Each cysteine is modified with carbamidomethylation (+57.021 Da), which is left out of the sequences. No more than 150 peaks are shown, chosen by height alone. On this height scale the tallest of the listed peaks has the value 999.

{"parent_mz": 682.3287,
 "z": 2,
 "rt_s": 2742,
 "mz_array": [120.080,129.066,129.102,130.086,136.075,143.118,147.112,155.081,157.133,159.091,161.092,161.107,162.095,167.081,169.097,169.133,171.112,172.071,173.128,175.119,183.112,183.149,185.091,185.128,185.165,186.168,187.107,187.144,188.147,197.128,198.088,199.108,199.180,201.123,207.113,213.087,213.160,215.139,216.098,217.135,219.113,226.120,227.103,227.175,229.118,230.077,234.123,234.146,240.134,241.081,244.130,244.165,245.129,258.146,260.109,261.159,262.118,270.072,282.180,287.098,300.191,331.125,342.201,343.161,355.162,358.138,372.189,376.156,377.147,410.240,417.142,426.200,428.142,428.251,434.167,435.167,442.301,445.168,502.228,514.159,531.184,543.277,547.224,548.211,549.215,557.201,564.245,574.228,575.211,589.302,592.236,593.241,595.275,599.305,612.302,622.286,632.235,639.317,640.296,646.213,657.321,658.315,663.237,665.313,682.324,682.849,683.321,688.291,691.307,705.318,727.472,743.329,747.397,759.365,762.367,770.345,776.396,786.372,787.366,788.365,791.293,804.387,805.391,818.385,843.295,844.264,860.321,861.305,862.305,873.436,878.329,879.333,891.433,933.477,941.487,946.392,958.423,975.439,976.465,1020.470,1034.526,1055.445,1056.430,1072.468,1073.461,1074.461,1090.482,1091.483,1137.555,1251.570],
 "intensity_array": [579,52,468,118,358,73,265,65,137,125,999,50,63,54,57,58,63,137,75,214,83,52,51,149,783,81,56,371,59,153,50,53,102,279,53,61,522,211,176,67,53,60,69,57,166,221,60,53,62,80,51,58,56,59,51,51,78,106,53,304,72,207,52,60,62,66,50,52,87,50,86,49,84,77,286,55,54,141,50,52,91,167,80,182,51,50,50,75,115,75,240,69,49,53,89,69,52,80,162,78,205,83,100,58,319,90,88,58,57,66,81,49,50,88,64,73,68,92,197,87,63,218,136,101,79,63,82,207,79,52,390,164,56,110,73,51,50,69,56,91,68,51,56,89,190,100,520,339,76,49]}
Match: LVSQDNFGNDIAA (high)
PTMs: none | Calculated monoisotopic mass: 1362.6416 Da | Matched intensity: 40% | Cleavages seen: 8 of 12 | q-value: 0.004
Peak annotations: immonium F = 120.080; y2 = 161.092; y2 iso1 = 162.095; a2 = 185.165; a2 iso1 = 186.168; b2 = 213.160; b3-18 = 282.180; internal GND = 287.098; b3 = 300.191; internal SQD = 331.125; internal NDI = 343.161; internal QDN = 358.138; internal DNF = 377.147; b4-18 = 410.240; b4 = 428.251; internal DNFG = 434.167; internal DNFG iso1 = 435.167; internal SQDN = 445.168; b5 = 543.277; b6-17 = 640.296; b6 = 657.321; prec(2+) = 682.324; a7 = 776.396; b7-18 = 786.372; b7-17 = 787.366; b7-17 iso1 = 788.365; b7 = 804.387; b7 iso1 = 805.391; b9-17 = 958.423; b10-18 = 1072.468; b10-17 = 1073.461; b10-17 iso1 = 1074.461; b10 = 1090.482; b10 iso1 = 1091.483

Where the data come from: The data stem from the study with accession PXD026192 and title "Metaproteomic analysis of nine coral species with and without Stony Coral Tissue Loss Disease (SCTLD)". Experimental condition: organism: Meandrina meandrites; material: coral nubbin (tissue with skeleton). enzyme=trypsin. These spectra were measured on Orbitrap Fusion Lumos.